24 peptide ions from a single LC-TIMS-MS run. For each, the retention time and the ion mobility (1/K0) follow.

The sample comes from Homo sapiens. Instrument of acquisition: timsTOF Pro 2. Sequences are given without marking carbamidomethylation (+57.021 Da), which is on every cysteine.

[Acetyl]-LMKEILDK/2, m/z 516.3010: 38.2 min, 1/K0 0.848
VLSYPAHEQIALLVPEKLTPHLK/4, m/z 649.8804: 39.1 min, 1/K0 0.928
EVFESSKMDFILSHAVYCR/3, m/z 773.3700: 39.2 min, 1/K0 1.002
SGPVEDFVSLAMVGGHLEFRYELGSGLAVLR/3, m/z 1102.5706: 52.1 min, 1/K0 1.222
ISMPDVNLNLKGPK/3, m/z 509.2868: 32.2 min, 1/K0 0.833
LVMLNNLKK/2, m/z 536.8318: 17.4 min, 1/K0 0.886
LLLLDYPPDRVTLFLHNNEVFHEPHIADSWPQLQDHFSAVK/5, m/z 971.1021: 49.5 min, 1/K0 1.133
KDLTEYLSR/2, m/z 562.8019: 18.7 min, 1/K0 0.890
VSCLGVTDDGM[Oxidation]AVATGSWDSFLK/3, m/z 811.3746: 45.2 min, 1/K0 1.058
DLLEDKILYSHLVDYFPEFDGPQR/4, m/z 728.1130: 50.7 min, 1/K0 0.937
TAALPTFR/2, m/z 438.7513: 21.2 min, 1/K0 0.764
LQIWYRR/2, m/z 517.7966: 17.8 min, 1/K0 0.864
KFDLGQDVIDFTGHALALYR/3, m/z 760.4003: 49.9 min, 1/K0 1.002
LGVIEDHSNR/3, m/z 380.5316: 9.6 min, 1/K0 0.712
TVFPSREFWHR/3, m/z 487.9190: 22.0 min, 1/K0 0.759
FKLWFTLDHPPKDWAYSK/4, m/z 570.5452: 40.3 min, 1/K0 0.858
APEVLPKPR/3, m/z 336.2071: 11.3 min, 1/K0 0.721
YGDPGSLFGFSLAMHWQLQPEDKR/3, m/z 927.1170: 48.8 min, 1/K0 1.104
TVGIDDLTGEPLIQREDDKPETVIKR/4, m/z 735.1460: 32.1 min, 1/K0 0.903
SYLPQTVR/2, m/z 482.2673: 16.2 min, 1/K0 0.832
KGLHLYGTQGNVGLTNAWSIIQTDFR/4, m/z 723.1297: 46.4 min, 1/K0 0.906
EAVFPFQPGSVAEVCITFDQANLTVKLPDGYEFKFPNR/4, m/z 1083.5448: 52.5 min, 1/K0 1.146
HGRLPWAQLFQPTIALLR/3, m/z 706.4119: 48.6 min, 1/K0 0.877
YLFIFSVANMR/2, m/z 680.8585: 49.0 min, 1/K0 0.974